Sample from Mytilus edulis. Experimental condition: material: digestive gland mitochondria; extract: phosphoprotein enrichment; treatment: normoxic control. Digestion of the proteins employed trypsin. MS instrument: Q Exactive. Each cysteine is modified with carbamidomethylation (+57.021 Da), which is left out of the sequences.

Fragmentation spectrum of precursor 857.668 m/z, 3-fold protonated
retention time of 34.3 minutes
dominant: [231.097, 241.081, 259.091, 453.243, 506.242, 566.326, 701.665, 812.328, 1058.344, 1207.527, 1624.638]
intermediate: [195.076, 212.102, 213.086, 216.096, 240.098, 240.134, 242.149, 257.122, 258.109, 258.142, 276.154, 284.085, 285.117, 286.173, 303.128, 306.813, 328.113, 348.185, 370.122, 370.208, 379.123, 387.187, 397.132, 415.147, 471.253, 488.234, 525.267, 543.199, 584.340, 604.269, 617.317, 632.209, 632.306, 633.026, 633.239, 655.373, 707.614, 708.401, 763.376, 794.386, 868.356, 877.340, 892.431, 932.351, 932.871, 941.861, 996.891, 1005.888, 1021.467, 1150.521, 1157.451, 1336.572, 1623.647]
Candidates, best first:
- EESSQEEEGDDEGEEEEKTEEK [0.99]
Molecular formula: C99H151N25O55 | Share of listed intensity explained: 50% | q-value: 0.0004
Assignments: 216.10: int SQ, 231.10: a2, 240.10: int QE-H2O, 241.08: b2-H2O, 258.11: int QE, 258.14: y2-H2O, 259.09: b2, 276.15: y2, 285.12: int SSQ-H2O, 303.13: int SSQ, 328.11: b3-H2O, 387.19: y3-H2O, 415.15: b4-H2O, 488.23: y4-H2O, 506.24: y4, 543.20: b5-H2O, 604.27: y10++, 617.32: y5-NH3, 763.38: y6, 812.33: y14++, 892.43: y7, 996.89: y17-H2O++, 1005.89: y17++, 1021.47: y8, 1150.52: y9, 1207.53: y10, 1336.57: y11, 1623.65: y14